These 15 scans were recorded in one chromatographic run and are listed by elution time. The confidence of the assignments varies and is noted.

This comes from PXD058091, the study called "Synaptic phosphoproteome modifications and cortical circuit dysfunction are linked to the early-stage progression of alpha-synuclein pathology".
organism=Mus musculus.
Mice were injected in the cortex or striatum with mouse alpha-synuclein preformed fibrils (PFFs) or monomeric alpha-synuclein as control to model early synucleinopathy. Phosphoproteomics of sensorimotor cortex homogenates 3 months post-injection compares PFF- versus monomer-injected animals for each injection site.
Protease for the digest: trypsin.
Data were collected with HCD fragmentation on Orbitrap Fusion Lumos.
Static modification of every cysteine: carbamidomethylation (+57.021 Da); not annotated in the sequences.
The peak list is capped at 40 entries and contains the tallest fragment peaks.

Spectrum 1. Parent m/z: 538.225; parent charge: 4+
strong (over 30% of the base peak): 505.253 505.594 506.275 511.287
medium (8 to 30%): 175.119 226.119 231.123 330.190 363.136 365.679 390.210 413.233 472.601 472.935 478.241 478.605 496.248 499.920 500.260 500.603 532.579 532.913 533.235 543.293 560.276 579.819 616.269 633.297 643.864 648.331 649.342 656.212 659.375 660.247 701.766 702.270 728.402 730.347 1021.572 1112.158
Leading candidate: SSHCDS[+79.9663]PPRSQTPQDTNR
ID confidence: 0.60
Alternative assignments: S[+79.9663]SHCDSPPRSQTPQDTNR [0.10]; SS[+79.9663]HCDSPPRSQTPQDTNR [0.10]
The peaks do not settle the modification site.
From protein: BCL2/adenovirus E1B 19 kDa protein-interacting protein 3 (Bnip3, O55003)
Location: 55-72
Organism: Mus musculus
Neutral mass: 2148.871 Da
Identified fragments under the best match:
mz,ion
175.119,y1
365.679,y6^2+
390.210,y3
616.269,y5-NH3
633.297,y5
656.212,b6-H3PO4
660.247,b11^2+
701.766,b12-H2O^2+
702.270,b12-H2O^2+ isotope
730.347,y6

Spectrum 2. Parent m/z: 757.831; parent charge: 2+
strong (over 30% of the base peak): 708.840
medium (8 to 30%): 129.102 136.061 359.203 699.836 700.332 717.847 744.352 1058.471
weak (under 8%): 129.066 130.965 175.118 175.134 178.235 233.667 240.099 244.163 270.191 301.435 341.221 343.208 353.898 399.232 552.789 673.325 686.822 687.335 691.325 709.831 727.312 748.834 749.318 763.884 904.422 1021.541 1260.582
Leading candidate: RLETEDTSGS[+79.9663]PSR
ID confidence: 0.75
Alternative assignments: RLETEDTS[+79.9663]GSPSR [0.10]; RLETEDT[+79.9663]SGSPSR [0.10]
The peaks do not settle the modification site.
From protein: Lamin-B2 (Lmnb2, P21619)
Location: 418-430
Organism: Mus musculus
Neutral mass: 1513.647 Da
Identified fragments under the best match:
mz,ion
175.118,y1
270.191,b2
359.203,y3
399.232,b3
673.325,y7-H3PO4
708.840,parent-H3PO4^2+
727.312,b6-NH3
744.352,b6
749.318,parent-NH3^2+
1058.471,b10-H3PO4
1260.582,y12-H3PO4

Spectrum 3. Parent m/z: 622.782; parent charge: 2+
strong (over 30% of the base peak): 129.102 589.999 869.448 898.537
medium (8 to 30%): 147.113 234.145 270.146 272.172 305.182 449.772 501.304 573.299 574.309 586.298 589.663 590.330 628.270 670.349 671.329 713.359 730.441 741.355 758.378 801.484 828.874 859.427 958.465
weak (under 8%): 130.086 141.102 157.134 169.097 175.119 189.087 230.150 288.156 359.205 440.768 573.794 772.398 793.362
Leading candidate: TSVSSVSAS[+79.9663]PSR
ID confidence: 0.45
Alternative assignments: TSVSSVS[+79.9663]ASPSR [0.40]; TSVSS[+79.9663]VSASPSR [0.05]
The peaks do not settle the modification site.
From protein: Neurofilament heavy polypeptide (Nefh, P19246)
Location: 53-64
Organism: Mus musculus
Neutral mass: 1243.549 Da
Identified fragments under the best match:
mz,ion
175.119,y1
189.087,b2
270.146,b3-H2O
288.156,b3
359.205,y3
573.794,parent-H3PO4^2+
586.298,y6-H3PO4
772.398,y8-H3PO4
859.427,y9-H3PO4

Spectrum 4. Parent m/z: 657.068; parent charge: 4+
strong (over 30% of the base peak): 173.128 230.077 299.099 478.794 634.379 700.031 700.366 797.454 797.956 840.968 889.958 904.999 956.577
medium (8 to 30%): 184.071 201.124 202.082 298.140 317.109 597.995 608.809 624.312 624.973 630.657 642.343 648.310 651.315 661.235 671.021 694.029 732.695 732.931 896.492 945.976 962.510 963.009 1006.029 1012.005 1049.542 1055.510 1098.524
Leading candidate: NDSLSSDQSESVRPS[+79.9663]PPKPHRPK
ID confidence: 0.75
Alternative assignments: NDSLSSDQSES[+79.9663]VRPSPPKPHRPK [0.20]
The peaks do not settle the modification site.
Neutral mass: 2624.243 Da
Identified fragments under the best match:
mz,ion
173.128,int(SL-CO)
201.124,int(SL)
202.082,a2
230.077,b2
299.099,b3-H2O
317.109,b3
478.794,y8^2+
634.379,y5
732.695,y19^3+
732.931,y13-H3PO4^2+
797.454,y14-H3PO4^2+
797.956,y14-H3PO4^2+ isotope
840.968,y15-H3PO4^2+
889.958,y15^2+
904.999,y16-H3PO4^2+
956.577,y8
962.510,y17-H3PO4^2+
963.009,y17-H3PO4^2+ isotope
1006.029,y18-H3PO4^2+
1049.542,y19-H3PO4^2+
1098.524,y19^2+

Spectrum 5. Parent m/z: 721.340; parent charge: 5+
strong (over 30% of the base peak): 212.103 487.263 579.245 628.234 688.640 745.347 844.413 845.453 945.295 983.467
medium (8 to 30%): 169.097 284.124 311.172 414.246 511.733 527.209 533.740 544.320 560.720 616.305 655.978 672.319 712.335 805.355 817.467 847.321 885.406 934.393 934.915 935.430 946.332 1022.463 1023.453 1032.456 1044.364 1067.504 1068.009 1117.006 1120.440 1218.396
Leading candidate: ASAPRPPPAPADGADPAPVEESEARPDGEGS[+79.9663]PSKGR
ID confidence: 0.55
Neutral mass: 3601.664 Da
Identified fragments:
mz,ion
212.103,b3-H2O
284.124,int(PAD)
527.209,int(PADGAD)
544.320,y5
688.640,y19^3+
805.355,y15^2+
817.467,a9
845.453,b9
885.406,y17-H3PO4^2+
934.393,y17^2+
983.467,y19-H3PO4^2+
1023.453,y19-H2O^2+
1032.456,y19^2+
1067.504,y21-H3PO4^2+
1068.009,y21-H3PO4^2+ isotope

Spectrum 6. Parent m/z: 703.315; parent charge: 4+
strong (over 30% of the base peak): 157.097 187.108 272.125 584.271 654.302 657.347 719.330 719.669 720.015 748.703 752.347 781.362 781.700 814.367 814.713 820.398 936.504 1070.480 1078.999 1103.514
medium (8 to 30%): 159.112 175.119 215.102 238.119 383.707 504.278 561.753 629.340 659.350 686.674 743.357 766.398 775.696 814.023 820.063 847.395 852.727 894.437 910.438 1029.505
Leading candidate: GVDVSVGSQHEDRKDS[+79.9663]PIS[+79.9663]PHFTR
ID confidence: 0.65
Alternative assignments: GVDVS[+79.9663]VGSQHEDRKDSPIS[+79.9663]PHFTR [0.15]; GVDVSVGS[+79.9663]QHEDRKDSPIS[+79.9663]PHFTR [0.10]
The peaks do not settle the modification site.
From protein: Lipopolysaccharide-responsive and beige-like anchor protein (Lrba, Q9ESE1)
Location: 964-987
Organism: Mus musculus
Neutral mass: 2809.231 Da
Identified fragments under the best match:
mz,ion
157.097,b2
175.119,y1
272.125,b3
657.347,y5
814.023,y20^3+
936.504,y8-H3PO4

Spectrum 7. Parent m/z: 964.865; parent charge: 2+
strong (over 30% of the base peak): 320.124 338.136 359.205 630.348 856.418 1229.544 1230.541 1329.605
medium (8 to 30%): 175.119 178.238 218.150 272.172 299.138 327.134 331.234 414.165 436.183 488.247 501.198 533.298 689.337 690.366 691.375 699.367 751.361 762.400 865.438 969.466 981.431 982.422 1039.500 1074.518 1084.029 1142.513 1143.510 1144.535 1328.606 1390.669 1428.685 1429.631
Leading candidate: DSFS[+79.9663]QESSPSS[+79.9663]PSDLAK
ID confidence: 0.35
Alternative assignments: DSFSQESS[+79.9663]PSS[+79.9663]PSDLAK [0.20]; DS[+79.9663]FSQESSPSS[+79.9663]PSDLAK [0.20]; DSFSQES[+79.9663]SPSS[+79.9663]PSDLAK [0.10]
The peaks do not settle the modification site.
From protein: Protein piccolo (Pclo, Q9QYX7)
Location: 1331-1347
Organism: Mus musculus
Neutral mass: 1927.715 Da
Identified fragments under the best match:
mz,ion
218.150,y2
331.234,y3
533.298,y5
630.348,y6
699.367,y7-H3PO4
981.431,y9

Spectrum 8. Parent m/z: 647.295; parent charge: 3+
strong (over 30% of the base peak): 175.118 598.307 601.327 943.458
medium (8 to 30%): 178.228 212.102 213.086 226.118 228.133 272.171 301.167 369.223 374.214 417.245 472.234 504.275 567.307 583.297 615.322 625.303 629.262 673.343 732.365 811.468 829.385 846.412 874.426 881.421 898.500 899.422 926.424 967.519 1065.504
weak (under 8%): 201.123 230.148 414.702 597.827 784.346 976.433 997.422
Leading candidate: AKEVS[+79.9663]PM[+15.9949]SAPNMPSIER
ID confidence: 0.95
Alternative assignments: AKEVSPM[+15.9949]S[+79.9663]APNMPSIER [0.05]
The peaks do not settle the modification site.
Cleavages seen: 7 of 16
From protein: Voltage-dependent R-type calcium channel subunit alpha-1E (Cacna1e, Q61290)
Location: 733-749
Organism: Mus musculus
Neutral mass: 1938.863 Da
Residues the ladder does not order: A1-A9, I15-E16
Identified fragments under the best match:
mz,ion
175.118,y1
201.123,int(SI)
212.102,int(PN)
301.167,y5^2+
414.702,b8-H3PO4^2+
417.245,y3
472.234,y8^2+
504.275,y4
601.327,y5
732.365,y6
829.385,y7-NH3
846.412,y7
899.422,b9-H3PO4
926.424,y8-NH3
943.458,y8

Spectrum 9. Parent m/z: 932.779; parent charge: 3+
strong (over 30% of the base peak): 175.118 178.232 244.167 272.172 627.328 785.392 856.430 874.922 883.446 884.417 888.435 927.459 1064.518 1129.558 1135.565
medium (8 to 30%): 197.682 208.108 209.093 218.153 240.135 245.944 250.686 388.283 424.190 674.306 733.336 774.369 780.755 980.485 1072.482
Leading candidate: QPSQPTTSQS[+79.9663]LGQLQAHAASAPGSNPR
ID confidence: 0.35
Alternative assignments: QPSQPTTS[+79.9663]QSLGQLQAHAASAPGSNPR [0.25]; QPSQPTT[+79.9663]SQSLGQLQAHAASAPGSNPR [0.15]; QPSQPT[+79.9663]TSQSLGQLQAHAASAPGSNPR [0.15]
The peaks do not settle the modification site.
Neutral mass: 2795.315 Da
Identified fragments under the best match:
mz,ion
175.118,y1
208.108,b2-H2O
209.093,b2-NH3
272.172,y2
424.190,b4-NH3
627.328,y6
785.392,y8
856.430,y9
927.459,y10
1064.518,y11
1129.558,y23-H3PO4^2+
1135.565,y12

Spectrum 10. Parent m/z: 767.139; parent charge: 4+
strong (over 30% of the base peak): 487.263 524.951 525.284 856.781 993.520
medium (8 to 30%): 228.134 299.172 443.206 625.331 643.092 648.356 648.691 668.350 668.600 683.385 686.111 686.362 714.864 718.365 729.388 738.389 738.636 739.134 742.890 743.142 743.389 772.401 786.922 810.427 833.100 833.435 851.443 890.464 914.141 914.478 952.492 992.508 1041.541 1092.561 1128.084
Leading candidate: LNATAS[+79.9663]LEQDKIEPPRAPRPQADPSAGR
ID confidence: 0.55
Alternative assignments: LNAT[+79.9663]ASLEQDKIEPPRAPRPQADPSAGR [0.35]
The peaks do not settle the modification site.
From protein: Wolframin (Wfs1, P56695)
Location: 27-54
Organism: Mus musculus
Neutral mass: 3064.527 Da
Identified fragments under the best match:
mz,ion
228.134,b2
299.172,b3
487.263,y5
524.951,y15^3+
525.284,y15^3+ isotope
648.356,y18^3+
648.691,y18^3+ isotope
729.388,y20^3+
738.389,y14^2+
772.401,y21^3+
786.922,y15^2+
851.443,y16^2+

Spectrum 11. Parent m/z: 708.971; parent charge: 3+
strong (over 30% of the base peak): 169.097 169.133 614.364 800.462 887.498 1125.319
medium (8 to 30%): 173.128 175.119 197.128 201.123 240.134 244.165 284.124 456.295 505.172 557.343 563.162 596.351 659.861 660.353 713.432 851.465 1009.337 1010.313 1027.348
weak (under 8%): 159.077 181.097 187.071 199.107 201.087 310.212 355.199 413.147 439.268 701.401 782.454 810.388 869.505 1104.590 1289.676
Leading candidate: DS[+79.9663]SDEHCVDISSVGTPLAR
ID confidence: 0.45
Alternative assignments: DSS[+79.9663]DEHCVDISSVGTPLAR [0.45]
The peaks do not settle the modification site.
From protein: Voltage-dependent R-type calcium channel subunit alpha-1E (Cacna1e, Q61290)
Location: 427-445
Organism: Mus musculus
Neutral mass: 2123.891 Da
Identified fragments under the best match:
mz,ion
159.077,int(GT)
173.128,int(IS-CO)
175.119,y1
181.097,int(TP-H2O)
199.107,int(TP)
201.123,int(IS)
355.199,int(VGTP)
439.268,y4-NH3
456.295,y4
557.343,y5
563.162,b9^2+
596.351,y6-H2O
614.364,y6
713.432,y7
782.454,y8-H2O
800.462,y8
887.498,y9
1027.348,b9-H3PO4
1125.319,b9

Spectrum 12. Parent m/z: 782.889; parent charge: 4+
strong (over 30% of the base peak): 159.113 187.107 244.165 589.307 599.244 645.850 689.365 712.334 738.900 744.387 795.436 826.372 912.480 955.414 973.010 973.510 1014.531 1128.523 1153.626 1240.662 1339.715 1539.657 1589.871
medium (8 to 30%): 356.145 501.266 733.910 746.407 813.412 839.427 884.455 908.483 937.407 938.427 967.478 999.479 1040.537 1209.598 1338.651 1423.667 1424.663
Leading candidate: VSIQSRPGSSQLVHIPEETQENISTS[+79.9663]PK
ID confidence: 0.75
Alternative assignments: VSIQSRPGSSQLVHIPEETQENIS[+79.9663]TSPK [0.10]
The peaks do not settle the modification site.
From protein: Phospholipid phosphatase-related protein type 4 (Plppr4, Q7TME0)
Location: 524-551
Organism: Mus musculus
Neutral mass: 3127.527 Da
Identified fragments under the best match:
mz,ion
159.113,a2
187.107,b2
244.165,y2
356.145,int(PEE)
501.266,y5-H3PO4
599.244,y5
712.334,y6
738.900,b14^2+
795.436,b15^2+
826.372,y7
908.483,b17^2+
912.480,b9
937.407,y8-H2O
955.414,y8
973.010,b18^2+
973.510,b18^2+ isotope
1014.531,b19-H2O^2+
1240.662,b12
1339.715,b13
1539.657,y13
1589.871,b15

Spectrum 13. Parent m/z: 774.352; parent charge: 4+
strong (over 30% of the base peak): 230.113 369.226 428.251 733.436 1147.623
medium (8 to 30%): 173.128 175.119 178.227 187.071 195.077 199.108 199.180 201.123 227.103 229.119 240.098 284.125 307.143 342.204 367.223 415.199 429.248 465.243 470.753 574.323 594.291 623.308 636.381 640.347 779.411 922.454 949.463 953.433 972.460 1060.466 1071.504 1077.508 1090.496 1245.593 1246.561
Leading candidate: LIDLEDSADVGEQPGEVGYSGS[+79.9663]PAEAPPSK
ID confidence: 0.40
Alternative assignments: LIDLEDSADVGEQPGEVGY[+79.9663]SGSPAEAPPSK [0.20]
The peaks do not settle the modification site.
Neutral mass: 3093.379 Da
Identified fragments under the best match:
mz,ion
199.180,a2
342.204,b3
428.251,y4
922.454,y10-H3PO4
972.460,b9
1071.504,b10

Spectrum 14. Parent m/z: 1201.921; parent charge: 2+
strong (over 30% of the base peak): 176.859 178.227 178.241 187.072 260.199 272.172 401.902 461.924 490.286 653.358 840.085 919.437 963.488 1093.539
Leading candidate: VGES[+79.9663]DCS[+79.9663]DGEEDFYYTEIK
ID confidence: 0.60
Neutral mass: 2401.827 Da
Identified fragments:
mz,ion
260.199,y2
490.286,y4
653.358,y5
963.488,y7

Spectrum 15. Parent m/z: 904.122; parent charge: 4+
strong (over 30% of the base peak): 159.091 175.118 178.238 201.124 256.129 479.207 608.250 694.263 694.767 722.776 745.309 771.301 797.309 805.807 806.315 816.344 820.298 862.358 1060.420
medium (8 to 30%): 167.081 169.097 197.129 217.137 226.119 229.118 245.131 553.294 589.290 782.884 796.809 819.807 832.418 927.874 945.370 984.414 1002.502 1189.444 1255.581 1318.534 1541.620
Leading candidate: SSVSDLVNSLTSEMLMLS[+79.9663]PGS[+79.9663]EEDEAHEGCSR
ID confidence: 0.60
Alternative assignments: SSVSDLVNSLTS[+79.9663]EMLMLSPGS[+79.9663]EEDEAHEGCSR [0.10]; SSVSDLVNS[+79.9663]LTSEMLMLSPGS[+79.9663]EEDEAHEGCSR [0.10]; SSVSDLVNSLT[+79.9663]SEMLMLSPGS[+79.9663]EEDEAHEGCSR [0.05]
The peaks do not settle the modification site.
From protein: Synaptotagmin-7 (Syt7, Q9R0N7)
Location: 102-133
Organism: Mus musculus
Neutral mass: 3612.459 Da
Identified fragments under the best match:
mz,ion
175.118,y1
201.124,int(SL)
217.137,int(ML-CO)
229.118,int(DL)
245.131,int(ML)
256.129,b3-H2O
479.207,y4
589.290,b6
608.250,y5
694.263,y12-H3PO4^2+
694.767,y12-H3PO4^2+ isotope
722.776,y13-H3PO4^2+
745.309,y6
771.301,y14-H3PO4^2+
816.344,y7
820.298,y14^2+
945.370,y8
1002.502,b10
1060.420,y9
1189.444,y10
1541.620,y14-H3PO4